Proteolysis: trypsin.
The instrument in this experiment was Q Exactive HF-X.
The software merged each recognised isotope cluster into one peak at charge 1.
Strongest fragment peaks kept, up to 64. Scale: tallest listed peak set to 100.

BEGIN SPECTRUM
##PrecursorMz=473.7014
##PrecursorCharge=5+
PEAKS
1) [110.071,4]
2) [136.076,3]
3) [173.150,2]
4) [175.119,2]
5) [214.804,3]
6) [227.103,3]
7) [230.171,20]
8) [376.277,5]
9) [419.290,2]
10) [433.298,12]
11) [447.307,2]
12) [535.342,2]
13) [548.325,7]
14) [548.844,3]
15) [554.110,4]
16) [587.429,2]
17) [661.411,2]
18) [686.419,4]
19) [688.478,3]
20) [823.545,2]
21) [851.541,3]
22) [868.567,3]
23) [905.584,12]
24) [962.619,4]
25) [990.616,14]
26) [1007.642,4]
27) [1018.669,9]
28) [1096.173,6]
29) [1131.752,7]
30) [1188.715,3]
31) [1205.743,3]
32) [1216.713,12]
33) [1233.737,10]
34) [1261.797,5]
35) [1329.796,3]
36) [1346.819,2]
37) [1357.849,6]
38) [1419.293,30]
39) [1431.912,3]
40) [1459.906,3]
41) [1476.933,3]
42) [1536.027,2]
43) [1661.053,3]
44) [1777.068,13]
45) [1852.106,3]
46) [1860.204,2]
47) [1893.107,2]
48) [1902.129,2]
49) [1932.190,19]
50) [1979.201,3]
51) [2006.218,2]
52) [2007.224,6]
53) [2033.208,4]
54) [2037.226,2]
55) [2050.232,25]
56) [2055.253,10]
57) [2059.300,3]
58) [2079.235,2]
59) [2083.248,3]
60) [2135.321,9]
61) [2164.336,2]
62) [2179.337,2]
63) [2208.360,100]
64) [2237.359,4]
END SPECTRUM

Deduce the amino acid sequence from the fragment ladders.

Neutral mass 2363.471 Da (precursor m/z 473.7014, 5+).

Series: y; read from: C-terminus; start: water plus a proton (19.018):
y1 376.277: +357.259 = K(+229.16)
y2 433.298: +57.021 = G
y3 548.325: +115.027 = D
y4 905.584: +357.259 = K(+229.16)
y5 1018.669: +113.085 = L/I
y6 1131.752: +113.083 = L/I
y8 1357.849: +226.097 = a gap that may be E + P (this step gives no order)
Going from the last y ion to the whole peptide (MH+): 1006.63 = an unread stretch

Reading the b ions from the N-terminus, with a proton (1.007) as the start:
b1 587.429: +586.422 = K(+229.16) with the terminal +229.16
b2 688.478: +101.049 = T
b3 851.541: +163.063 = Y
b4 1007.642: +156.101 = R
b6 1233.737: +226.095 = a gap that may be E + P (this step gives no order)
b7 1346.819: +113.082 = L/I
b8 1459.906: +113.087 = L/I
b10 1932.190: +472.284 = a gap that may be D + K(+229.16) (this step gives no order)
Last b ion to MH+ minus water: 414.28 = a gap that may be G + K(+229.16) (this step gives no order)

Result: [+229.1629]-K[+229.1629]TYR[226.095 Da]LLK[+229.1629]DGK[+229.1629], incomplete where a mass is shown. L = Leu or Ile.

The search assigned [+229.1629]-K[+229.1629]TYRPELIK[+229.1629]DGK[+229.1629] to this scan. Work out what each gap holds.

226.095 = PE (calculated 226.095)
Calculated mass 2363.471 Da; observed 2363.471 Da.

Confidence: secure, 99%
What each peak is: 376.277 -> y1 | 433.298 -> y2 | 548.325 -> y3 | 905.584 -> y4 | 1018.669 -> y5 | 1131.752 -> y6 | 1357.849 -> y8 | 587.429 -> b1 | 688.478 -> b2 | 851.541 -> b3 | 1007.642 -> b4 | 1233.737 -> b6 | 1346.819 -> b7 | 1459.906 -> b8 | 1932.190 -> b10 | 990.616 -> b4-NH3 | 1216.713 -> b6-NH3 | 1329.796 -> b7-NH3 | 823.545 -> a3 | 1205.743 -> a6 | 1431.912 -> a8 | 136.076 -> Imm-Y | 230.171 -> intact tag